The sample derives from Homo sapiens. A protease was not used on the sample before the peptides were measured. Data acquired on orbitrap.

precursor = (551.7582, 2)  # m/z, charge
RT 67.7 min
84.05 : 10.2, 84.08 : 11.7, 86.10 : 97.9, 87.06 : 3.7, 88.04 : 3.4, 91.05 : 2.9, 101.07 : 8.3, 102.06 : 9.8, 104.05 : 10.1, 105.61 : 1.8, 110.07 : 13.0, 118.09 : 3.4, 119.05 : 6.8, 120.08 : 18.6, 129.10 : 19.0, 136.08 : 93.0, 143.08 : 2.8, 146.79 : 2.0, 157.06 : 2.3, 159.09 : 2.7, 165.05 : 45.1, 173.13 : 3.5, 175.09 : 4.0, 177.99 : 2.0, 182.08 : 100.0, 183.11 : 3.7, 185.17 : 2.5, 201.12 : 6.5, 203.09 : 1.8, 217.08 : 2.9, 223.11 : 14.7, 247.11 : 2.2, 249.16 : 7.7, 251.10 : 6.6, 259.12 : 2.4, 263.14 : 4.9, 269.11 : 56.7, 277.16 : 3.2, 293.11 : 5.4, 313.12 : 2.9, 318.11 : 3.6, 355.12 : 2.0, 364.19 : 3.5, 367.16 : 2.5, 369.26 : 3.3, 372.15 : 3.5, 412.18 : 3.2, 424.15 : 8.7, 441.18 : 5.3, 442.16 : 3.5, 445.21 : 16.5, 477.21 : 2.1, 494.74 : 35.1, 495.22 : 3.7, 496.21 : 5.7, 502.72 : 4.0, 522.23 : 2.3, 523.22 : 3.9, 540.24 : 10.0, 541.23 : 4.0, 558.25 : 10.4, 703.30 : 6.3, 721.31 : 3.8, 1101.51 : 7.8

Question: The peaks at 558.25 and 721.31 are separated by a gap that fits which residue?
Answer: The observed gap, 163.06, agrees with the residue mass of tyrosine (Y), 163.06.

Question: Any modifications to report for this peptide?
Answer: The answer is no.

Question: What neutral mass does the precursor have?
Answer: The calculation (m/z − 1.00728) × 2 returns 1101.502 Da.

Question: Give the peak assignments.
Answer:
| m/z | ion |
|---|---|
| 182.08 | y(1) +Y |
| 269.11 | y(2) +S |
| 372.15 | b(3) +QEN |
| 558.25 | b(5) +SV |
| 721.31 | b(6) +Y |
| 251.10 | y(2)-H2O |
| 364.19 | y(3)-H2O |
| 355.12 | b(3)-NH3 |
| 441.18 | b(4)-H2O |
| 442.16 | b(4)-NH3 |
| 540.24 | b(5)-H2O |
| 541.23 | b(5)-NH3 |
| 703.30 | b(6)-H2O |
| 101.07 | a(1) |
| 173.13 | LS-CO internal |
| 183.11 | LS-H2O internal |
| 201.12 | LS internal |
| 249.16 | YL-CO internal |
| 263.14 | VY internal |
| 277.16 | YL internal |
| 84.05 | immonium E-H2O |
| 86.10 | immonium L/I |
| 87.06 | immonium N |
| 102.06 | immonium E |
| 136.08 | immonium Y |

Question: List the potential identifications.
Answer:
* QENSVYLSY - 0.99

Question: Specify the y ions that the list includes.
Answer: y1 and y2.

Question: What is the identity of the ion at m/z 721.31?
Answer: The ion b(6) gives the peak at m/z 721.31; it corresponds to the first 6 residues (QENSVY), charge 1+.